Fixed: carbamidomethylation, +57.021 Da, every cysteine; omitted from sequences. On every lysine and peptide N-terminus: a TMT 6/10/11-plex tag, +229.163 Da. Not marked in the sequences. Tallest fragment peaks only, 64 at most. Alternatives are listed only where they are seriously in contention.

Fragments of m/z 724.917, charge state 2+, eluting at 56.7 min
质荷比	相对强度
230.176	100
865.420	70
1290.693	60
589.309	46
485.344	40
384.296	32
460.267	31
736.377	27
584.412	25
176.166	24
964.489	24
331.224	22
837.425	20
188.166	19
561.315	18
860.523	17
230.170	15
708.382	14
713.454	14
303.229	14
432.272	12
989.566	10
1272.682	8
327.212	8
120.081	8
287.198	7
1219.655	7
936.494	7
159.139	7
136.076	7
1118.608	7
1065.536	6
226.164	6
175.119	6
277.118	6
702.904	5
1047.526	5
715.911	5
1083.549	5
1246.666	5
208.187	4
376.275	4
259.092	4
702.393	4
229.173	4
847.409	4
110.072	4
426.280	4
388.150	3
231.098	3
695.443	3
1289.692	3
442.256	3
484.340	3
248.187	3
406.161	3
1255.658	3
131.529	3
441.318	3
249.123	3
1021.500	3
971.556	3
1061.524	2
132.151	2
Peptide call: TEELELEK
Probability correct: 45%
Alternatives: TEELEIEK (45%)
I/L variants: identical fragment masses.
Peak identities (best match):
mz,ion
376.275,y1
860.523,y5
989.566,y6
1118.608,y7
331.224,b1
460.267,b2
589.309,b3
702.393,b4
971.556,y6-18
442.256,b2-18
432.272,a2
561.315,a3
715.911,parent-18^2
230.170,whole tag

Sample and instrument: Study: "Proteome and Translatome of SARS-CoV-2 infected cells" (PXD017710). The sample under study is from Homo sapiens. Recorded for this sample: run type: fraction series; material: cells; fraction: 2. The peptides result from digestion with trypsin. Fragmentation by HCD; spectra measured on Q Exactive HF.